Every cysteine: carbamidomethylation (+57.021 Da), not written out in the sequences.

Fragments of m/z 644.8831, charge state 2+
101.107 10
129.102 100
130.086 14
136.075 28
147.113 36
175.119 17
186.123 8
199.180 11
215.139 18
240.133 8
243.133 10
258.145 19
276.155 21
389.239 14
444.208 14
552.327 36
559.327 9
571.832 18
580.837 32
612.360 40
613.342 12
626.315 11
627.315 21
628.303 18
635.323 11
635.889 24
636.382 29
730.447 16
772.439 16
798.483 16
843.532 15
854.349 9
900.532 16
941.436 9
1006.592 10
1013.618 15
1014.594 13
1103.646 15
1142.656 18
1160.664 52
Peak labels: 101.107 is a1, 129.102 is y1-H2O, 130.086 is y1-NH3, 136.075 is imm(Y), 147.113 is y1, 186.123 is b2, 215.139 is int(LE-CO), 243.133 is int(LE), 258.145 is y2-H2O, 276.155 is y2, 389.239 is y3, 552.327 is y9++, 559.327 is b5, 571.832 is b10++, 580.837 is y10++, 730.447 is y6, 772.439 is b7, 843.532 is y7, 900.532 is b8, 1006.592 is y8, 1013.618 is b9, 1103.646 is y9, 1142.656 is b10, 1160.664 is y10
Rank 1: KGPYINVKLEK (99%)
Mods: none; Formula: C60H101N15O16; Calculated mass: 1287.7551 Da; Precursor error: -2.7 ppm; Explained intensity: 67%; Cleavages seen: 9 of 10; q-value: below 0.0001; Measured neutral mass: 1287.752 Da; Order taken from the database: N6-V7

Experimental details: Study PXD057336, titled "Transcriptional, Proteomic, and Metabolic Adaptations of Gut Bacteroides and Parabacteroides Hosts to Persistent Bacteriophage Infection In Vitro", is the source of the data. Enzyme: trypsin. Instrument and fragmentation method: Orbitrap Exploris 480, HCD.